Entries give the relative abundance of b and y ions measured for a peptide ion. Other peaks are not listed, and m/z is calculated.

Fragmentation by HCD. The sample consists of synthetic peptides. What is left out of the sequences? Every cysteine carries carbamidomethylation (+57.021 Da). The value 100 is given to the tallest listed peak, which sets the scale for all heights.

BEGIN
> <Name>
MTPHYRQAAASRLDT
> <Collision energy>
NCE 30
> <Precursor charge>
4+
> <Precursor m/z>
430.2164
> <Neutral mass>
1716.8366
Mass | Relative [%] | label
---: | ---: | ---:
463.57 | 100 | y12^3
626.33 | 64 | y11^2
694.86 | 55 | y12^2
495.92 | 45 | y13^3
662.35 | 42 | y6
591.31 | 33 | y5
120.07 | 29 | y1
493.24 | 17 | b8^2
529.61 | 15 | y14^3
457.56 | 9 | b12^3
233.10 | 9 | b2
733.38 | 8 | y7
743.38 | 8 | y13^2
544.79 | 8 | y10^2
533.60 | 7 | b14^3
504.28 | 7 | y4
329.16 | 6 | b8^3
685.84 | 4 | b12^2
804.42 | 3 | y8
235.09 | 3 | y2
528.76 | 3 | b9^2
417.89 | 2 | y11^3
457.72 | 2 | b7^2
END

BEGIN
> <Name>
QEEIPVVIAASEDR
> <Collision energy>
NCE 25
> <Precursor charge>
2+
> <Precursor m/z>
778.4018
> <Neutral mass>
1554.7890
Mass | Relative [%] | label
---: | ---: | ---:
1056.57 | 100 | y10
387.15 | 27 | b3
500.24 | 19 | b4
528.79 | 15 | y10^2
761.38 | 11 | y7
648.29 | 11 | y6
860.45 | 9 | y8
258.11 | 9 | b2
1298.70 | 7 | y12
1169.65 | 5 | y11
577.26 | 4 | y5
959.52 | 3 | y9
506.22 | 3 | y4
795.42 | 2 | b7
175.12 | 2 | y1
585.33 | 1 | y11^2
290.15 | 1 | y2
908.51 | 1 | b8
696.36 | 1 | b6
419.19 | 1 | y3
1427.74 | 1 | y13
597.29 | 1 | b5
979.55 | 1 | b9
1050.58 | 1 | b10
1381.68 | 1 | b13
END

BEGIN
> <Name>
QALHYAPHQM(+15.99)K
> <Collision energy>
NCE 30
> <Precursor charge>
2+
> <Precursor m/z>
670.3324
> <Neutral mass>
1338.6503
Mass | Relative [%] | label
---: | ---: | ---:
890.42 | 100 | y7
656.32 | 94 | y5
727.36 | 54 | y6
313.19 | 44 | b3
514.24 | 39 | y8^2
294.15 | 25 | y2
570.78 | 24 | y9^2
1027.48 | 23 | y8
597.28 | 23 | b10^2
684.35 | 21 | b6
200.10 | 20 | b2
523.76 | 14 | b9^2
END

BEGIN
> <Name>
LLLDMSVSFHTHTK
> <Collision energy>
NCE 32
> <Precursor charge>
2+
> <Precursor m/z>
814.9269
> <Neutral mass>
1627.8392
Mass | Relative [%] | label
---: | ---: | ---:
227.18 | 100 | b2
857.43 | 62 | y7
1043.53 | 58 | y9
1289.59 | 47 | y11
1402.68 | 38 | y12
1174.57 | 35 | y10
956.49 | 31 | y8
486.27 | 29 | y4
623.33 | 28 | y5
455.29 | 28 | b4
701.84 | 27 | y12^2
385.22 | 22 | y3
770.39 | 21 | y6
645.30 | 16 | y11^2
248.16 | 14 | y2
587.79 | 12 | y10^2
147.11 | 11 | y1
758.38 | 10 | y13^2
522.27 | 9 | y9^2
673.36 | 7 | b6
340.26 | 7 | b3
1244.63 | 3 | b11
586.33 | 3 | b5
END

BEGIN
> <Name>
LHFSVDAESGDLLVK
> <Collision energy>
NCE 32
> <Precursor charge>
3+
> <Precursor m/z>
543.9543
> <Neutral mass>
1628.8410
Mass | Relative [%] | label
---: | ---: | ---:
731.43 | 100 | y7
699.35 | 58 | b6
644.40 | 52 | y6
770.38 | 47 | b7
251.15 | 46 | b2
246.18 | 25 | y2
147.11 | 25 | y1
398.22 | 24 | b3
860.47 | 17 | y8
472.35 | 16 | y4
485.25 | 16 | b4
899.43 | 15 | b8
359.27 | 14 | y3
587.38 | 13 | y5
742.38 | 11 | b14^2
584.32 | 10 | b5
366.22 | 7 | y7^2
350.18 | 6 | b6^2
1158.51 | 5 | b11
385.70 | 5 | b7^2
931.51 | 5 | y9
1046.54 | 3 | y10
450.22 | 3 | b8^2
END